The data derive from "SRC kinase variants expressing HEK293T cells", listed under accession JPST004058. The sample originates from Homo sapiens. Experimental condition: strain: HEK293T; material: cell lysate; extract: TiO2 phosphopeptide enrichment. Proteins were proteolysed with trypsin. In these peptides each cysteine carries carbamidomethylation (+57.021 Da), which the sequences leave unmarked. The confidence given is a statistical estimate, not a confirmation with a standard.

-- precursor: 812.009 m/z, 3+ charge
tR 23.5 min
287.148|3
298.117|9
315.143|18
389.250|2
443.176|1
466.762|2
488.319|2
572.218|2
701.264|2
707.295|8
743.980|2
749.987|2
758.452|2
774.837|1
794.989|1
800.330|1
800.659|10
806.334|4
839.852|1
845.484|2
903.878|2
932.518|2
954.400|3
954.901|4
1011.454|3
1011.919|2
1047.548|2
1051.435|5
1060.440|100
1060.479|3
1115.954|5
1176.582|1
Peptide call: WQPDTEEEY(+79.97)EDSSGNVVNKK
Conf.: confident, 99%
Mods: phosphorylation on Y9
Formula: C100H149N26O43P
Monoisotopic mass: 2433.0009 Da
Bonds covered: 13 of 19
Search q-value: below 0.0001
From protein: Splicing factor 3A subunit 3 (SF3A3, Q12874)
Residues: 471-490
Species: Homo sapiens
Precursor neutral mass: 2433.005 Da
Peaks accounted for: 287.148 [a2], 298.117 [b2-NH3], 315.143 [b2], 389.250 [y3], 443.176 [int. PDTE], 466.762 [y9++], 488.319 [y4], 572.218 [int. PDTEE], 701.264 [int. PDTEEE], 707.295 [y18+++], 749.987 [y19+++], 758.452 [y7], 774.837 [y13++], 806.334 [p-NH3+++], 845.484 [y8], 903.878 [y15++], 932.518 [y9], 954.400 [y16++], 954.901 [y16++ iso1], 1011.919 [y17++], 1047.548 [y10], 1051.435 [y18-H2O++], 1060.440 [y18++], 1115.954 [y19-NH3++], 1176.582 [y11]